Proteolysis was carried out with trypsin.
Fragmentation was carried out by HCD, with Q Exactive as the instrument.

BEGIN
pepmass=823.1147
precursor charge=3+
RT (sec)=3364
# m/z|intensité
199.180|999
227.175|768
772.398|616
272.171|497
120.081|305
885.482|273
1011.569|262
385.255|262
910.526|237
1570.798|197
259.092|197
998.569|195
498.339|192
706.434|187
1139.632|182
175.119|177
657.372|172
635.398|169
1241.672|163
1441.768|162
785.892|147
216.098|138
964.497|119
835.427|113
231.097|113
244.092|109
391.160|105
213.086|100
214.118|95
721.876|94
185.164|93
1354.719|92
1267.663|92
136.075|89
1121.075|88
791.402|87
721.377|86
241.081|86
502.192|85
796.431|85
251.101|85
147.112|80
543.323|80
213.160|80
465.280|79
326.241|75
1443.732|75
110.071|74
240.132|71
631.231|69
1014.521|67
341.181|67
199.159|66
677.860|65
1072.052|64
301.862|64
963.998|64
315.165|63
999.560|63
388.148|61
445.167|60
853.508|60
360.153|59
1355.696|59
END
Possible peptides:
1) LIVNTGSLVESSQQTGFAHLLPR [very high]
Mods: none
Theoretical neutral mass: 2466.3231 Da
Assignments:
m/z 110.071: Imm-H
m/z 120.081: Imm-F
m/z 175.119: y1
m/z 185.164: internal IV-28
m/z 199.180: a2
m/z 213.160: internal IV
m/z 214.118: internal VN
m/z 216.098: internal NT
m/z 227.175: b2
m/z 272.171: y2
m/z 315.165: internal VNT
m/z 326.241: b3
m/z 360.153: internal NTGS
m/z 385.255: y3
m/z 498.339: y4
m/z 635.398: y5
m/z 677.860: y12(2+)
m/z 706.434: y6
m/z 721.377: y13(2+)
m/z 721.876: y13(2+) isotope
m/z 785.892: y14(2+)
m/z 835.427: y15(2+)
m/z 853.508: y7
m/z 910.526: y8
m/z 963.998: y18(2+)
m/z 964.497: y18(2+) isotope
m/z 1011.569: y9
m/z 1014.521: y19(2+)
m/z 1121.075: y21(2+)
m/z 1139.632: y10
m/z 1354.719: y12
m/z 1441.768: y13
m/z 1570.798: y14